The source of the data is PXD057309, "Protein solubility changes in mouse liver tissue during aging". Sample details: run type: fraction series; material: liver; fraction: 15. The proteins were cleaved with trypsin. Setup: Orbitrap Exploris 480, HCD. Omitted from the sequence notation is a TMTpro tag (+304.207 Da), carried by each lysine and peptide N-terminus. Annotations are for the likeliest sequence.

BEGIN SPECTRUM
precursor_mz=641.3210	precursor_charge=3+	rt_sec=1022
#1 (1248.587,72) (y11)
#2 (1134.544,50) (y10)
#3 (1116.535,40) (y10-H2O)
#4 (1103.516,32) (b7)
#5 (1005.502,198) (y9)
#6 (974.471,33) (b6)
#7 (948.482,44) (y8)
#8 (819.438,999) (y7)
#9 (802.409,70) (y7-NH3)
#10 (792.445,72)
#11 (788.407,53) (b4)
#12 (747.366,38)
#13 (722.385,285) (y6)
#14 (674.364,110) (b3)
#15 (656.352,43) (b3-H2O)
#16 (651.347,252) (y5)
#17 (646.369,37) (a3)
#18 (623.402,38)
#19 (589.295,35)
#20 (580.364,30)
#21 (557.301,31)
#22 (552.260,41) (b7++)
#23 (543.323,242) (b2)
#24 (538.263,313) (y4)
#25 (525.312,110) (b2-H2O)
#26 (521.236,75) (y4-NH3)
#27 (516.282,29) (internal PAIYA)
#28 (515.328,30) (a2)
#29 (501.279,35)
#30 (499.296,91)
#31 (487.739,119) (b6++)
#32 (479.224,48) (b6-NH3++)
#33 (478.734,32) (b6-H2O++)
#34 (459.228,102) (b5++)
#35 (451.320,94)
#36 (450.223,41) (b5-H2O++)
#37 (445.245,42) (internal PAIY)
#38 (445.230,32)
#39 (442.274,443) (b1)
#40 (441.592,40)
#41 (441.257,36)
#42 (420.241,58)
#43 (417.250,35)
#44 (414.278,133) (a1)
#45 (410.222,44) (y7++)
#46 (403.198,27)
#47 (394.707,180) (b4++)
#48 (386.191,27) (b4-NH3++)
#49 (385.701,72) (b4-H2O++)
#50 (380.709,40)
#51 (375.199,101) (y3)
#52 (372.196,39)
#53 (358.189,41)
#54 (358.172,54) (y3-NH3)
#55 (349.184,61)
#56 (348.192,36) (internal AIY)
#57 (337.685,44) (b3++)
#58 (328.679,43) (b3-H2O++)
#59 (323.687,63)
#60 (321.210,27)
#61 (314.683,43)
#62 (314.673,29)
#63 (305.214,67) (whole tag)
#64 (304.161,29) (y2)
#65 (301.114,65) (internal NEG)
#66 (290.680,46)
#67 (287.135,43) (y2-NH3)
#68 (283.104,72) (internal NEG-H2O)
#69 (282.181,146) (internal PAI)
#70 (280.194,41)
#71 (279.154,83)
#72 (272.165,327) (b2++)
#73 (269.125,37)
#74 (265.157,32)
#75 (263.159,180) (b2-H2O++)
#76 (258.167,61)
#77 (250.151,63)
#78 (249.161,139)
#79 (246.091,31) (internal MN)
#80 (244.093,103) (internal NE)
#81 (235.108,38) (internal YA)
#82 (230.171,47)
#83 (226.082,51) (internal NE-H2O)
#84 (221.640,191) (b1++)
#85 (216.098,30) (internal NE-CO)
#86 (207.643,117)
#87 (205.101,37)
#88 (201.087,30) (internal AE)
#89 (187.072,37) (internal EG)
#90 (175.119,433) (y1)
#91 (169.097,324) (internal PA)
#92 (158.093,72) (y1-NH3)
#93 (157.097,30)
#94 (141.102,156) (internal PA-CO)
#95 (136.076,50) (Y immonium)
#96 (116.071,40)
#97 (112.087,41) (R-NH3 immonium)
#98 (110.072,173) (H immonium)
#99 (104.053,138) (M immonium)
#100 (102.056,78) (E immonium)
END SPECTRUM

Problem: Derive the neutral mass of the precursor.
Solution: 1920.941 Da, from (m/z − 1.00728) × 3.

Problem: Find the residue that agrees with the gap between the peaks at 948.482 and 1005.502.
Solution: Subtraction gives 57.020, which matches the residue mass of glycine (G) (57.021).

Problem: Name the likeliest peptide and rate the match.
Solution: HTMNEGEPAIYAER (prob. 99%)

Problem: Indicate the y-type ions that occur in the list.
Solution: y1, y2, y3, y4, y5, y6, y7, y8, y9, y10 and y11.

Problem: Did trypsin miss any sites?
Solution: No missed cleavages.